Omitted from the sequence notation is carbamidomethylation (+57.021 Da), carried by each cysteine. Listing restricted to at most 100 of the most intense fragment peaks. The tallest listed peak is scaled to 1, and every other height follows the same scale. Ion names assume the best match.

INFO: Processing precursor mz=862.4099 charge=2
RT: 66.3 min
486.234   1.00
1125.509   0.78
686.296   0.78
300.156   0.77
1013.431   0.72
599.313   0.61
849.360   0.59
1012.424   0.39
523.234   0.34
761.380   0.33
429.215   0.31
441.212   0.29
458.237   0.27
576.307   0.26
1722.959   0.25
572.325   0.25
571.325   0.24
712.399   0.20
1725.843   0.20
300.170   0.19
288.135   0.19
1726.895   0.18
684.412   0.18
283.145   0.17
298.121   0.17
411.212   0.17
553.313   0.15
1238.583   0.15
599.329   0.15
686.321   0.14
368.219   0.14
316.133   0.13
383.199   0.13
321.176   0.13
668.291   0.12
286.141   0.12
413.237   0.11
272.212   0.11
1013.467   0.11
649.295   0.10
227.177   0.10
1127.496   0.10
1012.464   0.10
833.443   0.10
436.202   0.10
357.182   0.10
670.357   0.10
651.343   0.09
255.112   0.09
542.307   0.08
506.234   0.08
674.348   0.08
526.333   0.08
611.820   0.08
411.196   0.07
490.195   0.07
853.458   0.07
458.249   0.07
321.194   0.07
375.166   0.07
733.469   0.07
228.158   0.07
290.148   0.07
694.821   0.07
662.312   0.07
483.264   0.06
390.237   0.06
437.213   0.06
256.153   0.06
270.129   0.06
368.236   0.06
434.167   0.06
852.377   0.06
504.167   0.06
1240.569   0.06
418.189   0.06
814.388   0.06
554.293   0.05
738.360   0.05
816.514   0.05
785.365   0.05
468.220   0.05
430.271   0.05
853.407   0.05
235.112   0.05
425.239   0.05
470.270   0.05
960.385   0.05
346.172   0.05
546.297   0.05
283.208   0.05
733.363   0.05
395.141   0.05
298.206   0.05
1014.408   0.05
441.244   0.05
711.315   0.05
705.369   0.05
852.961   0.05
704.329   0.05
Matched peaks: 321.176 [y3]; 436.202 [y4]; 523.234 [y5]; 686.296 [y6]; 849.360 [y7]; 1012.424 [y8]; 1125.509 [y9]; 1238.583 [y10]; 300.156 [b3]; 486.234 [b4]; 599.313 [b5]; 712.399 [b6]; 418.189 [y4-H2O]; 668.291 [y6-H2O]; 704.329 [y11-NH3++]; 468.220 [b4-H2O]; 458.237 [a4]; 571.325 [a5]; 853.407 [precursor-H2O++]; 390.237 [internal IIY]; 429.215 [internal LEW]; 490.195 [internal YYY]
Proposed peptides:
1. GLEWIIYYYSDSSK: 99%
Chemical formula: C82H114N16O25
Calculated mass: 1722.8141 Da
Precursor mass error: -5.1 ppm
Explained intensity: 46%
Cleavages seen: 9 of 13
Precursor neutral mass: 1722.805 Da
Order not fixed by the main ion series: G1-E3, S12-K14

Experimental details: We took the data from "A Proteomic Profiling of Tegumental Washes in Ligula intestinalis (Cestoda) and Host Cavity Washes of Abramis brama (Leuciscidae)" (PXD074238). Conditions of this sample: extract: PBS wash with protease inhibitors. Peptides were generated by digestion with trypsin. MS used: timsTOF Pro.